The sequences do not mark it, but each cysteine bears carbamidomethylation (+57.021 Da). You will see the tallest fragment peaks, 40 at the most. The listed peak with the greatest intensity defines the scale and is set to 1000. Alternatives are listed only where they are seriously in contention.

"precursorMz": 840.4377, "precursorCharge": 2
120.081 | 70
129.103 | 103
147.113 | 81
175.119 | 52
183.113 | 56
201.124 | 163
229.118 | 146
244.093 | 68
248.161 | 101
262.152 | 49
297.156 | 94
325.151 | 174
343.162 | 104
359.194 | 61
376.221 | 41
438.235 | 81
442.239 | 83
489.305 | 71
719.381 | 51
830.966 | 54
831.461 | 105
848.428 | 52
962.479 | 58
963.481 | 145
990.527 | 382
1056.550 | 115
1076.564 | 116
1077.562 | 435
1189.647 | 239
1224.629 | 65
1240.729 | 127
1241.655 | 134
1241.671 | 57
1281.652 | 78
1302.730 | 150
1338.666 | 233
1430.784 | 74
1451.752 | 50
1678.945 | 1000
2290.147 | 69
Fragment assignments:
m/z 120.081: F immonium
m/z 175.119: y1
m/z 201.124: a2
m/z 229.118: b2
m/z 438.235: b5-H2O
m/z 990.527: y8
m/z 1077.562: y9
m/z 1224.629: y10
m/z 1281.652: y11
m/z 1338.666: y12
m/z 1451.752: y13
Candidate sequences:
1. EVLGGFSPEELAYLR - 99%
Modifications: none | Formula: C77H118N18O24 | Share of listed intensity explained: 33% | Bonds covered: 7 of 14 | From protein: Uncharacterized protein (Tb11.01.0240, Q384I8) | Position in protein: 335-349 | Observed mass: 1678.861 Da | Residues whose order the peaks leave open: E1-V2, P8-L14

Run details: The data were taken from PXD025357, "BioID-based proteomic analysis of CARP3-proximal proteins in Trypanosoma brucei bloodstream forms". The sample derives from Trypanosoma brucei. Conditions of this sample: material: cells; time: bloodstream form. The digest was prepared with trypsin. MS used: Q Exactive. Processing: isotope clusters collapsed and converted to charge 1; other peaks left as measured.